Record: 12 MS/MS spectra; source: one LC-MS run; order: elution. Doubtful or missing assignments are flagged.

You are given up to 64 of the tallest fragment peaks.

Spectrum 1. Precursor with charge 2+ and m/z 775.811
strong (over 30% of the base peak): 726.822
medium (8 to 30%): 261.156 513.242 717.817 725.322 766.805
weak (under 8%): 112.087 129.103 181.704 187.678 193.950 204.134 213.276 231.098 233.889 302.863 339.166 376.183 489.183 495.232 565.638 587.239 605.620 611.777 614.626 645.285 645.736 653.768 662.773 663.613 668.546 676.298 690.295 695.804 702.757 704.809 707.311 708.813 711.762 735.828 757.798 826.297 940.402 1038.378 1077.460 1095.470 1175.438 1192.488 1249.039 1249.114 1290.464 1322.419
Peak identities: none made
Leading candidate: unknown

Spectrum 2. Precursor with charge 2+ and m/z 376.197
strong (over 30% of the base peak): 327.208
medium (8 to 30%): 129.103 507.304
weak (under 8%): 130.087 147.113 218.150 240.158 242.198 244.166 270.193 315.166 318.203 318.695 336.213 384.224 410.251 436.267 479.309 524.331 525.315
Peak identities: none made
Leading candidate: no confident match

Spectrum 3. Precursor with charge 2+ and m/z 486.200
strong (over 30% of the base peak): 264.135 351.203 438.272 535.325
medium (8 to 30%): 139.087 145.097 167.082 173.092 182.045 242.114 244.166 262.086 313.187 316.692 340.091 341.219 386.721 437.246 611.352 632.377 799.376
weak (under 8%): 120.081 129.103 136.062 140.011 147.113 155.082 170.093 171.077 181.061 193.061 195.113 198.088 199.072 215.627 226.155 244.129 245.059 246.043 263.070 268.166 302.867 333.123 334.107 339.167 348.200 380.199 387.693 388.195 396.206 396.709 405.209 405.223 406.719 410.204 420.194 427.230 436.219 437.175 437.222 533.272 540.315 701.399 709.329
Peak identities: none made
Leading candidate: unknown

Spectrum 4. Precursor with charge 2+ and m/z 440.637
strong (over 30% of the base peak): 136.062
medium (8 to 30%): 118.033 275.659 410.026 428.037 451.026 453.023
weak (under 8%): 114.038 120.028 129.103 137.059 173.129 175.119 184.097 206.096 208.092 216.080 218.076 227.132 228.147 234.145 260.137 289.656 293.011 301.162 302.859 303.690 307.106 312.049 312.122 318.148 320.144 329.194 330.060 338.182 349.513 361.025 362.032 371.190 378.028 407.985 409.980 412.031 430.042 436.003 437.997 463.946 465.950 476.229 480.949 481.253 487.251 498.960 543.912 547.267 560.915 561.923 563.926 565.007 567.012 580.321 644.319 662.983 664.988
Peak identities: none made
Leading candidate: unidentified

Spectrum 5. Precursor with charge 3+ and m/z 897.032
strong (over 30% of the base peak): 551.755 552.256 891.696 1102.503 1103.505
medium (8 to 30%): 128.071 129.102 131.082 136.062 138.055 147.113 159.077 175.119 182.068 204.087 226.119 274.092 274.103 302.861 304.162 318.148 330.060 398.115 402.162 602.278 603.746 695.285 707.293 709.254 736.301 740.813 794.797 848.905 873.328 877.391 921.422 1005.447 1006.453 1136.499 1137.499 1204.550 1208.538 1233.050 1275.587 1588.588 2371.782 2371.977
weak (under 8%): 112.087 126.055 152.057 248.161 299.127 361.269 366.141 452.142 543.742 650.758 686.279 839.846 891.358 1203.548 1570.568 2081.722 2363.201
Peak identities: 175.119 (y1 +R), 304.162 (y2 +E), 877.391 (y7), 1005.447 (y8 +Q), 1102.503 (y9 +P), 551.755 (y9²⁺), 1203.548 (y10 +T), 602.278 (y10²⁺), 159.077 (b2 +SA), 274.103 (b3 +D), 402.162 (b5 +AG), 1570.568 (b16-NH3), 131.082 (a2), 891.358 (p-NH3³⁺), 112.087 (immonium R-NH3), 552.256 (y9²⁺ M+1), 1103.505 (y9 M+1)
Leading candidate: SADAGSQKDSDDS[+79.9663]AATPQDETVEER
Conf.: 35%
Lower-ranked matches: SADAGS[+79.9663]QKDSDDSAATPQDETVEER, probability 30%; SADAGSQKDS[+79.9663]DDSAATPQDETVEER, probability 25%

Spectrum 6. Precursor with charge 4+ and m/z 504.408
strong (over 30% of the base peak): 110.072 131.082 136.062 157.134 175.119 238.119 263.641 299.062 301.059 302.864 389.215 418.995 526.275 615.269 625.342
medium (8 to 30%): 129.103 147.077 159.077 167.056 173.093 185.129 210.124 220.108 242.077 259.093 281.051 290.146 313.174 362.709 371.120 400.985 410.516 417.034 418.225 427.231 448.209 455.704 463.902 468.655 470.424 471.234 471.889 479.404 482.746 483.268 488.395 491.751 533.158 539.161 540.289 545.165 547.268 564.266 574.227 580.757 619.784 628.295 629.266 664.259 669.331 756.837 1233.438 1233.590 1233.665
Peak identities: none made
Leading candidate: no reliable match

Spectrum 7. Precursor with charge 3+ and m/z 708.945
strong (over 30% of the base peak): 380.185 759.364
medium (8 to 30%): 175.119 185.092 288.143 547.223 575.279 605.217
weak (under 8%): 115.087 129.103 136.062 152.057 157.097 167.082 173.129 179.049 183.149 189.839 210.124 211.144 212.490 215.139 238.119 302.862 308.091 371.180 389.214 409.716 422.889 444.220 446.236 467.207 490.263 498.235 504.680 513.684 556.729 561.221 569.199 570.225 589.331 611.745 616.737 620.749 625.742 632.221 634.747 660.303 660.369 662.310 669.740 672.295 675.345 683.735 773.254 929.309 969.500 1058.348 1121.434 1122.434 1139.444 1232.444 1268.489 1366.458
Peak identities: none made
Leading candidate: no peptide assigned

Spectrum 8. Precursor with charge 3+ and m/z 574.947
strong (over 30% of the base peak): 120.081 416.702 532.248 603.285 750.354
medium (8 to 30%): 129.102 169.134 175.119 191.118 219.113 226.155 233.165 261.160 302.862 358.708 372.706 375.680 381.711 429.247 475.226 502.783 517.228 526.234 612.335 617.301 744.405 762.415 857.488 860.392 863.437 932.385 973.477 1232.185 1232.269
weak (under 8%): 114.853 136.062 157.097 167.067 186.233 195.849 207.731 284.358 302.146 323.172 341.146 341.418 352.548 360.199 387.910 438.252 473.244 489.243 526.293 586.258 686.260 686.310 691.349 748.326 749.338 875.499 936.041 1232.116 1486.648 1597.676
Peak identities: none made
Leading candidate: unknown

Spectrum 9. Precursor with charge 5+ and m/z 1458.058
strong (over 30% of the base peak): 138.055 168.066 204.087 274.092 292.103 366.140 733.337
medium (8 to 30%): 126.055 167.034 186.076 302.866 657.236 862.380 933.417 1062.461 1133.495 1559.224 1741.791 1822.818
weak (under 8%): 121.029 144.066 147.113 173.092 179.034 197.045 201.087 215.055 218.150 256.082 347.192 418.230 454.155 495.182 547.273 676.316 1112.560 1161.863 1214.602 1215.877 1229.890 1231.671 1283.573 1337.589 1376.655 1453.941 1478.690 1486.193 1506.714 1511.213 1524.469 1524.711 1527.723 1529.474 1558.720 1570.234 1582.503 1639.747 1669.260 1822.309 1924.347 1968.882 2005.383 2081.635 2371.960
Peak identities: none made
Leading candidate: not identified

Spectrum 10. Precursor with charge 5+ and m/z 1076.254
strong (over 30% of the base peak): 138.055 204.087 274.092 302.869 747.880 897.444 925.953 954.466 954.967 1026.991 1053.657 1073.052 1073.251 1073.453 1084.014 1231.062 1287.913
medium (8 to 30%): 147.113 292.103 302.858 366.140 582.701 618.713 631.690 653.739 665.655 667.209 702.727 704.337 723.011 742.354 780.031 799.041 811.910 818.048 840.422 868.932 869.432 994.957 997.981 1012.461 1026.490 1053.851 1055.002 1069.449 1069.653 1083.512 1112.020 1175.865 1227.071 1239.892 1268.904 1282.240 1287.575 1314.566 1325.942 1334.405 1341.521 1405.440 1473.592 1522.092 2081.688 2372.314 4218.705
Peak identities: none made
Leading candidate: unassigned

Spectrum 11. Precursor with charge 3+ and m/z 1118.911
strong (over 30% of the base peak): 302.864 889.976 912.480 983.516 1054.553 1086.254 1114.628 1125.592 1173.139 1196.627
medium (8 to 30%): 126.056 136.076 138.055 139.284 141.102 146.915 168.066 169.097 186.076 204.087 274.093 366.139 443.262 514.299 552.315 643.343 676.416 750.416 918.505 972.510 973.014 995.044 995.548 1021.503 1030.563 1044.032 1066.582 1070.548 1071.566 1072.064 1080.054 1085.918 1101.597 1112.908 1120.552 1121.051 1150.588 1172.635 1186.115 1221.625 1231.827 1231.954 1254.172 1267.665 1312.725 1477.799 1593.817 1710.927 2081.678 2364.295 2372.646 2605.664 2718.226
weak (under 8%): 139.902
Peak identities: none made
Leading candidate: unassigned

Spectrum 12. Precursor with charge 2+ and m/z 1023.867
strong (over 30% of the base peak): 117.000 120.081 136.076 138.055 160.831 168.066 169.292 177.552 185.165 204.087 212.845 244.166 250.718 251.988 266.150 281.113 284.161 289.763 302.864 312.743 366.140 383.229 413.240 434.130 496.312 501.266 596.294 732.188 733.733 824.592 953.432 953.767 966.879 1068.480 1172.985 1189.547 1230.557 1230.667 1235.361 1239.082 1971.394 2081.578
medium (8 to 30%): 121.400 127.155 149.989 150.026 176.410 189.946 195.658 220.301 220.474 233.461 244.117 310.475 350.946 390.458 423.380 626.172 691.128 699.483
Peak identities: none made
Leading candidate: unassigned

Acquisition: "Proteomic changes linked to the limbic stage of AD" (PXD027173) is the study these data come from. The sample analysed here came from Homo sapiens. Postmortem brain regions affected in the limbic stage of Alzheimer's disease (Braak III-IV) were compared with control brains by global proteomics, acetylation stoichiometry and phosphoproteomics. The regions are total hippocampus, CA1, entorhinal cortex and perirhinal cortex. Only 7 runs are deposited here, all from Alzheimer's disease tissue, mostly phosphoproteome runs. Sample conditions: material: brain tissue, entorhinal cortex; clinical group: Alzheimer's disease (Braak stage III-IV); extract: Fe(III)-IMAC phosphopeptide enrichment. Proteolysis: trypsin. Precursors were fragmented using HCD; instrument: Q Exactive HF.